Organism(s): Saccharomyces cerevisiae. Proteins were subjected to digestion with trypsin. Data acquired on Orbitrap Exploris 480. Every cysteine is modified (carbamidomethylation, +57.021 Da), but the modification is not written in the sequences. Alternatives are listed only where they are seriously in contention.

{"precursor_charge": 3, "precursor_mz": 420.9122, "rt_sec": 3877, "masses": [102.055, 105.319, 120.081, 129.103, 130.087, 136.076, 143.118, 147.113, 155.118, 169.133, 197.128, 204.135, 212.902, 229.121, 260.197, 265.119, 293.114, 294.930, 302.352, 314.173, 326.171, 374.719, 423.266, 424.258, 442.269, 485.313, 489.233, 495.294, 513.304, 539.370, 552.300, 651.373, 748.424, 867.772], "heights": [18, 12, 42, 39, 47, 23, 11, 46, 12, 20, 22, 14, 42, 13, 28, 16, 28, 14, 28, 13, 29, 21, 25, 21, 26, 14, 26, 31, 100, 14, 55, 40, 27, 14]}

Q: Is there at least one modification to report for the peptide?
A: No, none to report.

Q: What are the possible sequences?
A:
1. KAIEAPVEYLK: 99%

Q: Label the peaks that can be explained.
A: b5 (513.30), y4 (552.30), y1-17 (130.09), y1 (147.11), y5 (651.37), y1-18 (129.10), b5-18 (495.29), int. PVE (326.17), int. EY (293.11), y2 (260.20), y6 (748.42), b4 (442.27), int. PVEY (489.23), y3 (423.27), Y immonium (136.08), int. PV (197.13), b4-18 (424.26), y6^2 (374.72), int. PV-28 (169.13), E immonium (102.06), int. EY-28 (265.12), int. AIE (314.17)

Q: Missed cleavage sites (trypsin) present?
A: Yes, 1; the enzyme did not cut after K1.

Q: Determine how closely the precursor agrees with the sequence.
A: The expected m/z is 420.9115, making the error +1.8 ppm.